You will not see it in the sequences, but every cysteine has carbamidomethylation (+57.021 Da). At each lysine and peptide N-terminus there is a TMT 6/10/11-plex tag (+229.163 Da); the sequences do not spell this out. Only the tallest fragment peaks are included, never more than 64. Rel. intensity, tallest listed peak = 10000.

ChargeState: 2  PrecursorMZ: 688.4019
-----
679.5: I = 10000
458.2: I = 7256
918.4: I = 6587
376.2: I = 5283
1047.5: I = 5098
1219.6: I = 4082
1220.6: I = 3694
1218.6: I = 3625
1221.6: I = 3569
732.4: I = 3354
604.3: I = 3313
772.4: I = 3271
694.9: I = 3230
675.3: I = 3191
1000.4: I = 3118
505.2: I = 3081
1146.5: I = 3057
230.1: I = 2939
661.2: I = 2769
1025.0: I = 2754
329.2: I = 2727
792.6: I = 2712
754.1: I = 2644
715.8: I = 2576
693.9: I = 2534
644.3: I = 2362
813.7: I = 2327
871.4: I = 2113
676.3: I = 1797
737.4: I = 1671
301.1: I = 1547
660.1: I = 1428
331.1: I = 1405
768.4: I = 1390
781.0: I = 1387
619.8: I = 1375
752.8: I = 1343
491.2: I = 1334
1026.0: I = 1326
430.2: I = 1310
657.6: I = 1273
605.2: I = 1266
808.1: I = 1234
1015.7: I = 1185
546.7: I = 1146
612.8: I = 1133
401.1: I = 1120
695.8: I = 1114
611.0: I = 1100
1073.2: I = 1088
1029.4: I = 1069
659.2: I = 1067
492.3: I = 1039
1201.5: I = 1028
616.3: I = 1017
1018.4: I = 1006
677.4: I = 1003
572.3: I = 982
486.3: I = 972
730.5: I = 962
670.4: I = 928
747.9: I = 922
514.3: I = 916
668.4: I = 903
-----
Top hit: VEWQVEK (prob. 0.99)
Modified residues: only the fixed ones
Formula: C58[13C]8H104N12[15N]2O17
Calculated mass: 1374.7913 Da
Matched intensity: 43%
Backbone bonds with an ion: 6 of 6
Source protein: GTPase IMAP family member 5 (GIMAP5, Q96F15)
Position in protein: 249-255
Residues the ladder does not order: none
Fragment assignments: 679.5 precursor-H2O++; 458.2 b(2); 918.4 y(5); 376.2 y(1); 1047.5 y(6); 732.4 y(4); 604.3 y(3); 772.4 b(4); 1000.4 b(6); 505.2 y(2); 329.2 b(1); 644.3 b(3); 871.4 b(5); 301.1 a(1); 430.2 a(2); 605.2 y(3) iso1; 616.3 a(3)

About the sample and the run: The sample was sourced from Homo sapiens. Cleaved with trypsin. Spectra from Orbitrap Fusion, fragmentation method CID. The fragment scans are low resolution (about ±0.5 m/z).